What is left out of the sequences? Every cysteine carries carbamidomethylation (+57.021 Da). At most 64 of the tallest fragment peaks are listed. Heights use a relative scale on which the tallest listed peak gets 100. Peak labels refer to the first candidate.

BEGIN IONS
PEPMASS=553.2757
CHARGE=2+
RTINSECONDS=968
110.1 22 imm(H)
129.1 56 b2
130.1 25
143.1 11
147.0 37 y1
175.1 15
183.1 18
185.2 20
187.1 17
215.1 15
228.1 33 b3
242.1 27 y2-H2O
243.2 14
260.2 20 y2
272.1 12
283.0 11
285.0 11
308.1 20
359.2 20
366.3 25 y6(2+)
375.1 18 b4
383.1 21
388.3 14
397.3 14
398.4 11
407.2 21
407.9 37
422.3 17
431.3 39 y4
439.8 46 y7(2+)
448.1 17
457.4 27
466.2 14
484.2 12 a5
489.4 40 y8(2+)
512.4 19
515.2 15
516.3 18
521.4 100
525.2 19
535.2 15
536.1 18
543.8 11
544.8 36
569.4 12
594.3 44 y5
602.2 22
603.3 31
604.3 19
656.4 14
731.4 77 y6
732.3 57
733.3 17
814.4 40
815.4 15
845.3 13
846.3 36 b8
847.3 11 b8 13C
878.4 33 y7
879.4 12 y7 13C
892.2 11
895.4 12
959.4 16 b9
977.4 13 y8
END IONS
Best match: GAVM(ox)HYGNLK, secure
PTMs: oxidation on M4
Calculated monoisotopic mass: 1104.5386 Da
Error: -1.6 ppm
Matched intensity: 40%
Backbone bonds with an ion: 7 of 9
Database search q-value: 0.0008
Taxon: Homo sapiens
Order not fixed by the main ion series: G1-A2, G7-N8

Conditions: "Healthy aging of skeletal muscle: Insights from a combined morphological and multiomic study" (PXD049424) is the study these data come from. Sample source (organism): Homo sapiens. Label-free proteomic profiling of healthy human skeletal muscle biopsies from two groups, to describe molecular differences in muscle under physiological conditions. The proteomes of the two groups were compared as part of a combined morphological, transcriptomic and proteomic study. The sample: material: skeletal muscle biopsy; clinical group: healthy (no neuromuscular disorder); extract: whole tissue protein lysate, tryptic digest. Enzyme: trypsin. Instrument used: Orbitrap Fusion Lumos. Fragmentation used: HCD. The fragment scans are low resolution (about ±0.5 m/z).